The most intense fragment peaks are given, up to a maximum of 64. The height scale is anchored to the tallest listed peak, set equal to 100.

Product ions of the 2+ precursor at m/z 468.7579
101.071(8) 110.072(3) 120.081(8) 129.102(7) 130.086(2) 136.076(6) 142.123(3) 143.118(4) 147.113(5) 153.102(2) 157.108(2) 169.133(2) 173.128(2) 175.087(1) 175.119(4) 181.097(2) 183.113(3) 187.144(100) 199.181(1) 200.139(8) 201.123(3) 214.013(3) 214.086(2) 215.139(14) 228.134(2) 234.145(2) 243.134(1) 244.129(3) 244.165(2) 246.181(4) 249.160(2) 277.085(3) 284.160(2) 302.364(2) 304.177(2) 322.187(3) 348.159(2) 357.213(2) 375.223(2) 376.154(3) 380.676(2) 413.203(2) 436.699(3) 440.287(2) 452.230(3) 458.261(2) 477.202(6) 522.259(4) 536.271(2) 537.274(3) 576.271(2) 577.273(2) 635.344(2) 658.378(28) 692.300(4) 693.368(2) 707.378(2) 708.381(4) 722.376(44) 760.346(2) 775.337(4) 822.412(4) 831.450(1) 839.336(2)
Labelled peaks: 129.10 y1-H2O; 130.09 y1-NH3; 147.11 y1; 173.13 int. IS-CO; 183.11 int. IS-H2O; 187.14 a2; 201.12 int. IS; 215.14 b2; 246.18 y2; 277.09 int. M[Oxidation]E; 284.16 b3-H2O; 348.16 int. SLM[Oxidation]; 357.21 y3-H2O; 375.22 y3; 376.15 int. M[Oxidation]EV; 458.26 y4-CH4SO; 477.20 int. SLM[Oxidation]E; 522.26 y4; 635.34 y5; 658.38 y6-CH4SO; 722.38 y6
Peptide: TISLM[Oxidation]EVK
Certainty: 99%
Backbone bonds with an ion: 6 of 7 | Neutral mass: 935.501 Da | Residues the ladder does not order: T1-I2

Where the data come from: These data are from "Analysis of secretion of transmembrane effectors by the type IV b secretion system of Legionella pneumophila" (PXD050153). Sample species: Legionella pneumophila. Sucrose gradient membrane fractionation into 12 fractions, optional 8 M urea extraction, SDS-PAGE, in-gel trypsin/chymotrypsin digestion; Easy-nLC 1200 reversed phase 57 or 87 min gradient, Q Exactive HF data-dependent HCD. Protein cleavage by trypsin. The peptide ions were fragmented by HCD.